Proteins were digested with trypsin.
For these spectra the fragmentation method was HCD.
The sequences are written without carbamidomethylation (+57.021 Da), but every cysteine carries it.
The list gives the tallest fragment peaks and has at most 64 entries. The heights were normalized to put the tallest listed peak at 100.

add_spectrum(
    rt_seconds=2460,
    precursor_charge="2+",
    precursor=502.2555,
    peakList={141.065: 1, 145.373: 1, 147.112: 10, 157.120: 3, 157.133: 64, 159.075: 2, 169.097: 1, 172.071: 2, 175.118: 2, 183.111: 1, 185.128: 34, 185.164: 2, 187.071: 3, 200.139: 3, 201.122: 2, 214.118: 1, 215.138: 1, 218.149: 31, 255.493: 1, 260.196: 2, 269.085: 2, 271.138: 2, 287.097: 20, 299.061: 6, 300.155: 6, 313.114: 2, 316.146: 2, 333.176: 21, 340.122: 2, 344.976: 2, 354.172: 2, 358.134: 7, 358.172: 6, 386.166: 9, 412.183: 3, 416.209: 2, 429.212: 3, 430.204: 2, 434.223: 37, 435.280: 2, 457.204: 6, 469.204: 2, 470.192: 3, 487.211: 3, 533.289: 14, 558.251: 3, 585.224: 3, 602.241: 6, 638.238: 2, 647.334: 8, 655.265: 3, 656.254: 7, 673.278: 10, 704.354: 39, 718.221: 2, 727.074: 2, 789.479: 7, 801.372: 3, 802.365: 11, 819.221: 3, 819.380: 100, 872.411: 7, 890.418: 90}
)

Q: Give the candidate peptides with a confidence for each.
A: IADGNVTDAK
Probability: 99%

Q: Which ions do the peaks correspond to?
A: 147.11 = y1; 157.13 = a2; 159.08 = internal AD-CO; 172.07 = internal GN; 185.13 = b2; 187.07 = internal AD; 200.14 = y2-H2O; 201.12 = y2-NH3; 214.12 = internal NV; 218.15 = y2; 271.14 = internal GNV; 287.10 = internal DGN; 300.16 = b3; 316.15 = y3-NH3; 333.18 = y3; 358.13 = internal ADGN; 386.17 = internal DGNV; 416.21 = y4-H2O; 434.22 = y4; 533.29 = y5; 647.33 = y6; 704.35 = y7; 801.37 = y8-H2O; 819.38 = y8; 872.41 = y9-H2O; 890.42 = y9

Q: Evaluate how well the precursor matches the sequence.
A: Theory gives m/z 502.2564; the error is then -1.7 ppm.

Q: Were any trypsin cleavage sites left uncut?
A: None were missed.